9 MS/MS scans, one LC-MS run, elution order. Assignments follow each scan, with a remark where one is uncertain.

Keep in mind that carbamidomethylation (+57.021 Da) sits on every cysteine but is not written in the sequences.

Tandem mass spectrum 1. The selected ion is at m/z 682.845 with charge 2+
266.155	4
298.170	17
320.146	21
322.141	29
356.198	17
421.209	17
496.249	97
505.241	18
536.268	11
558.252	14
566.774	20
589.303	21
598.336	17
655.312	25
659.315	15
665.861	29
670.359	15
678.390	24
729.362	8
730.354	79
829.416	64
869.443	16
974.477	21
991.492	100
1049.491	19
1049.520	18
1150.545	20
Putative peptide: LTTGYVAYPDHK (very strong)
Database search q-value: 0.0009
Protein: RagB/SusD domain protein (Fjoh_4672, A5FAV5)
Measured neutral mass: 1363.675 Da
Peak assignments: 298.17 = b(3)-H2O; 322.14 = int(TGY); 421.21 = int(TGYV); 496.25 = y(4); 536.27 = b(5); 566.77 = y(10)-H2O++; 659.32 = y(5); 730.35 = y(6); 829.42 = y(7); 869.44 = b(8); 974.48 = y(8)-H2O; 1049.49 = y(9); 1150.55 = y(10)

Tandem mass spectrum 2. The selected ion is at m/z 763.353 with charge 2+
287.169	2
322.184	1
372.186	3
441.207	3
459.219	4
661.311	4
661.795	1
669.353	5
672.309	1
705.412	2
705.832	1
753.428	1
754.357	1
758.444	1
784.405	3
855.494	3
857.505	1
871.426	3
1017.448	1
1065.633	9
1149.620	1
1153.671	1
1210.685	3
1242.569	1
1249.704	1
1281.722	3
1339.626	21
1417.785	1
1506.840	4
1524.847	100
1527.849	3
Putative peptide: DAPQN(deam)QSLYADFR (weak); alternatively DAPQ(deam)NQSLYADFR (very weak); alternatively DAPQNQ(deam)SLYADFR (very weak)
Measured neutral mass: 1524.691 Da
Peak assignments (top candidate): 322.18 = y(2); 661.31 = y(11)-H2O++; 661.80 = y(11)-NH3++; 705.83 = y(12)++; 784.41 = y(6); 871.43 = y(7); 1242.57 = y(10); 1339.63 = y(11)

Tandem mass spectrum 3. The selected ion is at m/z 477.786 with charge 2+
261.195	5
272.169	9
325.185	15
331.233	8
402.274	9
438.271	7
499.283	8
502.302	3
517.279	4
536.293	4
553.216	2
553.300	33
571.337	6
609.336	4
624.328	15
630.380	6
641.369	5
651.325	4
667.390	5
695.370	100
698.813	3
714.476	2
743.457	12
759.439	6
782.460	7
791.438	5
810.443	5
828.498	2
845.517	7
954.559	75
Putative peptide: QT(-h2o)ILDAALK (strong)
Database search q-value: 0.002
Measured neutral mass: 953.557 Da
Peak assignments: 325.19 = b(3); 331.23 = y(3); 402.27 = y(4); 438.27 = b(4); 499.28 = y(5)-H2O; 553.30 = b(5); 624.33 = b(6); 630.38 = y(6); 695.37 = b(7); 743.46 = y(7); 791.44 = b(8)-NH3; 954.56 = p

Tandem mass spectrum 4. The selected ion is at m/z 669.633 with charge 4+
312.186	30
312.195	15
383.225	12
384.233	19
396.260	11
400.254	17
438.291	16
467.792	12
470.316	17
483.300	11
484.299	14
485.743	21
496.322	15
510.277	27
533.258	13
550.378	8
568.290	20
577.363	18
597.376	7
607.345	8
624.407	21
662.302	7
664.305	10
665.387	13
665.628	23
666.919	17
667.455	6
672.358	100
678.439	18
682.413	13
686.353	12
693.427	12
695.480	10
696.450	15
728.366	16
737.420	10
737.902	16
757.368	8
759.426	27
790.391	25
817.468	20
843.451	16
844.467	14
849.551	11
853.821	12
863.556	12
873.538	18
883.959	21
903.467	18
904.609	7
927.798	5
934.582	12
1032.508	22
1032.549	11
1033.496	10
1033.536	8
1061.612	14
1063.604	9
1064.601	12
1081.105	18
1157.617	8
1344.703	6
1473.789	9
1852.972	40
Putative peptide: KVTAPVVKPAVIEPITEIKEEN(deam)AAK (moderate)
Measured neutral mass: 2674.503 Da
Peak assignments: 312.20 = b(3)-NH3; 383.23 = b(4)-NH3; 396.26 = int(VKPA); 400.25 = b(4); 496.32 = b(10)++; 533.26 = y(5); 607.35 = int(PAVIEP); 662.30 = y(6); 665.39 = p-NH3++++; 666.92 = b(13)++; 672.36 = y(12)++; 682.41 = int(PITEIK); 728.37 = y(13)-NH3++; 759.43 = y(21)+++; 790.39 = y(7); 903.47 = y(8); 934.58 = b(18)-H2O++; 1032.51 = y(9); 1081.11 = y(20)-H2O++; 1852.97 = y(17)

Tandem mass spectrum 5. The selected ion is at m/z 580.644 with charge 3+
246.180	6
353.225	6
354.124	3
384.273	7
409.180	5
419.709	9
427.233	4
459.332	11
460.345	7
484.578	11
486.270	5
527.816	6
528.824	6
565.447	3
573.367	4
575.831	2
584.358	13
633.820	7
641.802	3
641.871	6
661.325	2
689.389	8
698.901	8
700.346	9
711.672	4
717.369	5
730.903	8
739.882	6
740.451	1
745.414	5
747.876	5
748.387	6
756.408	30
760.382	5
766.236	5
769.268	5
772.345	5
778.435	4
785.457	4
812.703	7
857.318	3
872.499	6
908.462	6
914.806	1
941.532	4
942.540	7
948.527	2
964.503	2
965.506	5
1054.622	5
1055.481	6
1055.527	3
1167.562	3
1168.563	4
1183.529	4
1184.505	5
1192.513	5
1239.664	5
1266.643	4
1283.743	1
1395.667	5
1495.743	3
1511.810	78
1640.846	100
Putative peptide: VEDNDIIRPDDLVVK (very strong)
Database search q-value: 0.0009
Measured neutral mass: 1738.910 Da
Peak assignments: 246.18 = y(2); 527.82 = y(9)++; 573.37 = y(5); 584.36 = y(10)++; 641.80 = b(11)++; 641.87 = y(11)++; 698.90 = y(12)++; 747.88 = b(13)++; 756.41 = y(13)++; 941.53 = y(8); 1054.62 = y(9); 1167.56 = b(10); 1168.56 = b(10) isotope; 1395.67 = b(12); 1511.81 = y(13); 1640.85 = y(14)

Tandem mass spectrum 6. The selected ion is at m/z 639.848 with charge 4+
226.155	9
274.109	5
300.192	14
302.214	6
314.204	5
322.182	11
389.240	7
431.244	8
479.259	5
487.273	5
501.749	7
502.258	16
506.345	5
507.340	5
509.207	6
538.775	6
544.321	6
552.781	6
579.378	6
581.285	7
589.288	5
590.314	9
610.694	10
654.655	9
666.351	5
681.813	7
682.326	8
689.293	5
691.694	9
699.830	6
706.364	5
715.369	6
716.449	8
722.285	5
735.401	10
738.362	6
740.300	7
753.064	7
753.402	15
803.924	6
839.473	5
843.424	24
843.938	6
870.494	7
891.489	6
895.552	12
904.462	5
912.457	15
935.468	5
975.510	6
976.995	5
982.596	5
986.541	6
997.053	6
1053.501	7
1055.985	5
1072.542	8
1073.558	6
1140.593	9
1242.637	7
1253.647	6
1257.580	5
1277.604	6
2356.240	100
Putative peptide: TVVLAIHHPLLSN(deam)GTHGGQFSLEK (moderate); alternatively TVVLAIHHPLLSNGTHGGQ(deam)FSLEK (very weak)
Protein: Calcineurin-like phosphoesterase (SAMN05444388_102505, A0A1M5JGP1)
Measured neutral mass: 2555.363 Da
Peak assignments (top candidate): 300.19 = b(3); 389.24 = y(3); 501.75 = y(9)++; 579.38 = b(6)-H2O; 681.81 = y(13)++; 691.69 = y(19)+++; 715.37 = y(20)+++; 716.45 = b(7)-H2O; 738.36 = y(14)++; 753.06 = y(21)+++; 753.40 = y(21)+++ isotope; 843.42 = y(16)++; 1072.54 = y(20)++; 1257.58 = y(12)-H2O; 2356.24 = y(22)

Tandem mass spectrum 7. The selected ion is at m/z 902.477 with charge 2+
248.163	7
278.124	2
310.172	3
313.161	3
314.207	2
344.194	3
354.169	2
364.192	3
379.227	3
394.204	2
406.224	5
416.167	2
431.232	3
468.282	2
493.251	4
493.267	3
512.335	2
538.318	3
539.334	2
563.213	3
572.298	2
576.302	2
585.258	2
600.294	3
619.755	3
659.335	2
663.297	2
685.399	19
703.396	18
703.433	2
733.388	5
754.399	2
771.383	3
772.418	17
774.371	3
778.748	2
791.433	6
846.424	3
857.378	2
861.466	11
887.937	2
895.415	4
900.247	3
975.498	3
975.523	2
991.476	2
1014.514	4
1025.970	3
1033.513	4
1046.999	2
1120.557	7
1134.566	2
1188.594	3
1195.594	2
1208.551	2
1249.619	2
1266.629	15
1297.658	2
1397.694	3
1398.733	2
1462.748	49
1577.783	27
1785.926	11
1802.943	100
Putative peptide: LIDPVFSGNASPISGTTK (very strong)
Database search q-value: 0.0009
Measured neutral mass: 1802.939 Da
Peak assignments: 248.16 = y(2); 314.21 = a(3); 344.19 = int(PVF); 406.22 = y(4); 431.23 = y(9)++; 493.27 = y(5); 538.32 = b(5); 685.40 = b(6); 703.40 = y(7); 754.40 = b(7)-H2O; 772.42 = b(7); 861.47 = y(9); 975.50 = y(10); 1014.51 = b(10); 1249.62 = y(13)-NH3; 1266.63 = y(13); 1398.73 = b(14); 1462.75 = y(15); 1577.78 = y(16)

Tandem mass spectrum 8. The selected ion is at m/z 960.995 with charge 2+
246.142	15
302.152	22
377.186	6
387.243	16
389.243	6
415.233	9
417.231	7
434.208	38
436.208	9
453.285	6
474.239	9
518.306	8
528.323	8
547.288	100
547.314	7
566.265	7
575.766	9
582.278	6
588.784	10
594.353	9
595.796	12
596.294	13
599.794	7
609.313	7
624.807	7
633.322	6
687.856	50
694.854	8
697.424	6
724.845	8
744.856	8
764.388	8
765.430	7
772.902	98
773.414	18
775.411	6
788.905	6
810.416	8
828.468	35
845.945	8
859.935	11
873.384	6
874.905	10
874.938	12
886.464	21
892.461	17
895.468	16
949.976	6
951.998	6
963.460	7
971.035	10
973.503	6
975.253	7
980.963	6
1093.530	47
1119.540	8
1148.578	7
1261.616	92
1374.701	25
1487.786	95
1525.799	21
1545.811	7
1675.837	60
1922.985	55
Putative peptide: LGQVVEHESNPAILGMIN (strong)
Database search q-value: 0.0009
Protein: Large ribosomal subunit protein uL30 (rpmD, A5FN03)
Measured neutral mass: 1919.975 Da
Peak assignments: 246.14 = y(2); 302.15 = int(LGM); 377.19 = y(3); 434.21 = y(4); 547.29 = y(5); 595.80 = b(11)++; 596.29 = b(11)++ isotope; 687.86 = b(13)++; 764.39 = b(15)-NH3++; 772.90 = b(15)++; 828.47 = y(8); 886.46 = b(17)-NH3++; 892.46 = b(8); 952.00 = p-H2O++; 1093.53 = b(10); 1261.62 = b(12); 1374.70 = b(13); 1487.79 = b(14); 1675.84 = b(16)

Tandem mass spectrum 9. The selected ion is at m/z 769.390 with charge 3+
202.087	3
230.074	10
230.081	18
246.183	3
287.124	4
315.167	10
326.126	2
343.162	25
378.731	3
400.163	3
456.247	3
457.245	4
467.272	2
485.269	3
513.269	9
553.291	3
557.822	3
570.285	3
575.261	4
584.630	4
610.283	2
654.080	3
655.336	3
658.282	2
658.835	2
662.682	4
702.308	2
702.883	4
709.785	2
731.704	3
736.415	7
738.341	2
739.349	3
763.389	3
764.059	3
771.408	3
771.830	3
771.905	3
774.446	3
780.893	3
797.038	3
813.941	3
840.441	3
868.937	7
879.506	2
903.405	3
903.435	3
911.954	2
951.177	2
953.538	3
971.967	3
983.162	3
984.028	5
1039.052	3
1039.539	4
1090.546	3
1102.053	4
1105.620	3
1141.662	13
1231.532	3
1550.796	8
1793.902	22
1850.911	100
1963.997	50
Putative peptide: NDLLGGGEFFDNTVASLRPAGR (strong)
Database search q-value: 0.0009
Protein: SusC-like TonB-dependent receptor (Fjoh_0736, A5FLZ8)
Measured neutral mass: 2305.148 Da
Peak assignments: 230.07 = b(2); 315.17 = a(3); 343.16 = b(3); 378.73 = y(7)++; 456.25 = b(4); 513.27 = b(5); 570.29 = b(6); 610.28 = b(7)-NH3; 655.34 = y(19)+++; 738.34 = b(8)-H2O; 763.39 = p-H2O+++; 840.44 = y(15)++; 868.94 = y(16)++; 903.44 = b(9); 1039.05 = y(20)++; 1141.66 = y(11); 1550.80 = y(14); 1793.90 = y(17); 1850.91 = y(18); 1964.00 = y(19)

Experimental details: Source species: Flavobacterium johnsoniae. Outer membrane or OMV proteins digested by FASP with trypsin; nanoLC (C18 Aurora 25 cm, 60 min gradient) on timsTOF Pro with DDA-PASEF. Experimental condition: medium: CYE medium. Proteolysis was carried out with trypsin. Which instrument? timsTOF Pro.